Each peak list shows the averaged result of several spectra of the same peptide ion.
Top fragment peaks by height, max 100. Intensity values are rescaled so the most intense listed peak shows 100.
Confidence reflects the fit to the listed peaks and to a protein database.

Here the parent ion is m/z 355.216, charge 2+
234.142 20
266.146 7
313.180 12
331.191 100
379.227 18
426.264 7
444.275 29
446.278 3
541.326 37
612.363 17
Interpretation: PAPLPSK - near certain, 99%
Formula: C33H56N8O9 | Explained intensity: 99%
Identified fragments: y2 (234.14) | y3 (331.19) | y4 (444.28) | y5 (541.33) | y6 (612.36) | b3 (266.15) | b4 (379.23) | y3-H2O (313.18) | y4-H2O (426.26)

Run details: This sample is of Zea mays origin. Spectra were acquired by CID fragmentation.